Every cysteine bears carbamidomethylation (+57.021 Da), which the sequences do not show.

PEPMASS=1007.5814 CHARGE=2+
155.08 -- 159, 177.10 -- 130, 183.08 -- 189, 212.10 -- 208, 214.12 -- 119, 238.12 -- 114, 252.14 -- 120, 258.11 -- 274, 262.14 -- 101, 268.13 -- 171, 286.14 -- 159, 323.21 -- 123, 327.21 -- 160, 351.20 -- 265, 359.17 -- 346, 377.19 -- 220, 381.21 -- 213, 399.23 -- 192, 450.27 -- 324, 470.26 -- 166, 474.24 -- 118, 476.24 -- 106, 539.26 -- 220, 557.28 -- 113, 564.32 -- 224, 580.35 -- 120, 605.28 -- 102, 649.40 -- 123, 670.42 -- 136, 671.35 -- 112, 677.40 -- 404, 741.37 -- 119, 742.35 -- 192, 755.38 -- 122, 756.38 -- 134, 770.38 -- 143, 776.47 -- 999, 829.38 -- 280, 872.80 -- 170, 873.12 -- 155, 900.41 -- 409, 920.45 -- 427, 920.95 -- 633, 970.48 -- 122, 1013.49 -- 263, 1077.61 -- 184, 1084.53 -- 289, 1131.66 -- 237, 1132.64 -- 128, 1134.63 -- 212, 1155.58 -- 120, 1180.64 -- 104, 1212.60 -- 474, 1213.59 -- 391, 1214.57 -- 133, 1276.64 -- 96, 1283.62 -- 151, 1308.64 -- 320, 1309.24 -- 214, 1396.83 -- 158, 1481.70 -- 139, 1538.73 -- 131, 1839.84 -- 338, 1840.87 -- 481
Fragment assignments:
670.42: y6+
1131.66: y10+
286.14: b3+ +[+27.9949]-GVT
399.23: b4+ +I
470.26: b5+ +A
557.28: b6+ +S
268.13: b3-H2O+
381.21: b4-H2O+
Likeliest peptide: [+27.9949]-GVTIASGGVLPNIHPELLAK
Confidence: 40%
Neutral mass: 2013.148 Da

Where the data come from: The sample was obtained from Homo sapiens. The digesting enzyme was trypsin. Acquired on Q Exactive HF with HCD.